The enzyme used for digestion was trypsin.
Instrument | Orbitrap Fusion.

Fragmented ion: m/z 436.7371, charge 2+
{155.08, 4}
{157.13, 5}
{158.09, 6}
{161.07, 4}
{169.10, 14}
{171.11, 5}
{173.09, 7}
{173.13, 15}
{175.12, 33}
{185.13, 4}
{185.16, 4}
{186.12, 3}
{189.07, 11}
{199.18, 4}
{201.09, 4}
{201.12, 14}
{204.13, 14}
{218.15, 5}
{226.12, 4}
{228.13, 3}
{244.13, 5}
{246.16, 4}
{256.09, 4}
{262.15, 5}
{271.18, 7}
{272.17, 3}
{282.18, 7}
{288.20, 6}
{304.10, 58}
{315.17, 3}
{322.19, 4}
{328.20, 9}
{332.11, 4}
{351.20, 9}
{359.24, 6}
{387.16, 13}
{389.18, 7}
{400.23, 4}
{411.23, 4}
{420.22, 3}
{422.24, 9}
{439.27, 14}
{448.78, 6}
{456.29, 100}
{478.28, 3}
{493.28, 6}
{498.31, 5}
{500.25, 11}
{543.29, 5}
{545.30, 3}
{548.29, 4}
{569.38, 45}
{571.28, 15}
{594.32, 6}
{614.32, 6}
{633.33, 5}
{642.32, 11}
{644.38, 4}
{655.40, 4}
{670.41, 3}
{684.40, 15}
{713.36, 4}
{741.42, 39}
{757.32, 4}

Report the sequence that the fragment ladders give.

The precursor at m/z 436.7371, charge 2+, has a neutral mass of 871.460 Da.

y series, read from the C-terminus, beginning at water plus a proton (19.018):
y1 175.12: +156.10 = R
y2 288.20: +113.08 = L/I
y3 359.24: +71.04 = A
y4 456.29: +97.05 = P
y5 569.38: +113.09 = L/I
y6 684.40: +115.02 = D
y7 741.42: +57.02 = G
From: last y ion; to: whole peptide (MH+); difference: 131.05 = M

Start at 1.007 (a proton) and follow the b series from the N-terminus:
b2 189.07: +188.06 = possibly G + M, or S + T
b3 304.10: +115.03 = D

Peptide matched to the spectrum: MGDIPAIR, computed mass 871.459 Da. Caveat: nothing in these steps tells L from I.

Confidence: 0.99
Peak labels: 157.13 -> AI-CO internal, 158.09 -> y1-NH3, 161.07 -> a2, 169.10 -> PA internal, 175.12 -> y1, 185.13 -> AI internal, 189.07 -> b2, 271.18 -> y2-NH3, 282.18 -> IPA internal, 288.20 -> y2, 304.10 -> b3, 359.24 -> y3, 439.27 -> y4-NH3, 456.29 -> y4, 569.38 -> y5, 684.40 -> y6, 741.42 -> y7